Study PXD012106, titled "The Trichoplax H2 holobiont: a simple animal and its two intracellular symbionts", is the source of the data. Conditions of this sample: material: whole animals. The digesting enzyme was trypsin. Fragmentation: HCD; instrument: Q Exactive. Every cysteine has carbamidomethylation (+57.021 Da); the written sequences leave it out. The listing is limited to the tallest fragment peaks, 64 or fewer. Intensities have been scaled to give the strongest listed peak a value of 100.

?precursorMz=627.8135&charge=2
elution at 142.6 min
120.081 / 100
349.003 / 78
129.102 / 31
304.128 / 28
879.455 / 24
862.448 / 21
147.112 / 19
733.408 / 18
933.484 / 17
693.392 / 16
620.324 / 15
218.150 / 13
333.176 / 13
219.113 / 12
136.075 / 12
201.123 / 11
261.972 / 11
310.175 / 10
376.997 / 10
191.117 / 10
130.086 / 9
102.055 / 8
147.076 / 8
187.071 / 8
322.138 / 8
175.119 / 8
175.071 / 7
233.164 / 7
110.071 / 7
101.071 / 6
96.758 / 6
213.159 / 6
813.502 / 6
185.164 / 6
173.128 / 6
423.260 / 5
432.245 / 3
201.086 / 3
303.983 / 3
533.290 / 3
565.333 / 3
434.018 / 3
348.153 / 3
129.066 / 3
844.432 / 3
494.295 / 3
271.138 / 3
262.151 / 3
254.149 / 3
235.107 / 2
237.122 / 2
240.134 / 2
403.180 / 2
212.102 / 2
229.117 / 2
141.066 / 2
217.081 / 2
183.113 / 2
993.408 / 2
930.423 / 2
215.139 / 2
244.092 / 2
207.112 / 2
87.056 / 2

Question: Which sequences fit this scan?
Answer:
1. SSFAELSTVDAK [confident, 99%]

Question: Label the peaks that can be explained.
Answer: y1+ 147.11; y2+ 218.15; y3+ 333.18; y4+ 432.25; y5+ 533.29; y6+ 620.32; y7+ 733.41; y8+ 862.45; y9+ 933.48; b2+ 175.07; b3+ 322.14; y1-H2O+ 129.10; y1-NH3+ 130.09; y2-NH3+ 201.12; y8-H2O+ 844.43; b3-H2O+ 304.13; a2+ 147.08; internal DA 187.07; internal FA-CO 191.12; internal AE 201.09; internal SF-CO 207.11; internal FA 219.11; internal SF 235.11; internal FAE 348.15; internal STVD 403.18; immonium E 102.06; immonium F 120.08

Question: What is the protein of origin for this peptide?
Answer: PH domain-containing protein (TRIADDRAFT_33394, B3SCN6, Trichoplax adhaerens), residues 524 to 535.